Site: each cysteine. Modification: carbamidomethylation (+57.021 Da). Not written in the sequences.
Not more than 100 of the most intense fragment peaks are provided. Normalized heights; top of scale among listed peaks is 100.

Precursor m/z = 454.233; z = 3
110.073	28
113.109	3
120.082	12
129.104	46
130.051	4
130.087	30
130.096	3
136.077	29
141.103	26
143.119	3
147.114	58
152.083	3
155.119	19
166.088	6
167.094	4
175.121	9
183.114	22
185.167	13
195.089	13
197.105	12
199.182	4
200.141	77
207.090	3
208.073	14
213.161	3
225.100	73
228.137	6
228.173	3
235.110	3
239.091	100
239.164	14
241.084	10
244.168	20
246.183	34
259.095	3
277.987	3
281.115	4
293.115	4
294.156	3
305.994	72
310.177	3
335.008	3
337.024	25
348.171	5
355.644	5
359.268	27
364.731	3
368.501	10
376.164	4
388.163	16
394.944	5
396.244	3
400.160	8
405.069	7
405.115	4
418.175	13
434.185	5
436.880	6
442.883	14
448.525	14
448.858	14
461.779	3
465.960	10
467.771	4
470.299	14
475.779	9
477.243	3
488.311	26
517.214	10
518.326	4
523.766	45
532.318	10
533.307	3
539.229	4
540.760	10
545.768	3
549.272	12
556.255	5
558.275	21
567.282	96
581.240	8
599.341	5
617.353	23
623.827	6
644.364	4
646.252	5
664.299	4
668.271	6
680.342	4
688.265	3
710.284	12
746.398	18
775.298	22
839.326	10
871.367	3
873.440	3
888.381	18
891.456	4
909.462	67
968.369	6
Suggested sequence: NISHYEEQ(deam)LVK
Conf.: 99%
Chemical formula: C60H93N15O21; Calculated monoisotopic mass: 1359.6670 Da; Bond coverage: 10 of 10; From protein: cAMP-dependent protein kinase type II-alpha regulatory subunit (PRKAR2A, P13861); Measured neutral mass: 1359.677 Da; Order not fixed by the main ion series: none
Fragment matches:
- 110.073: imm. H
- 129.104: y1-H2O+
- 130.087: y1-NH3+
- 136.077: imm. Y
- 147.114: y1+
- 200.141: a2+
- 228.137: b2+
- 228.173: y2-H2O+
- 246.183: y2+
- 359.268: y3+
- 388.163: SHY internal
- 470.299: y4-H2O+
- 488.311: y4+
- 523.766: y8++
- 558.275: y9-H2O++
- 567.282: y9++
- 599.341: y5-H2O+
- 617.353: y5+
- 623.827: y10++
- 746.398: y6+
- 891.456: y7-H2O+
- 909.462: y7+

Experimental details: The sample analysed here came from Homo sapiens. The proteins had been digested by trypsin. Fragmentation used: HCD.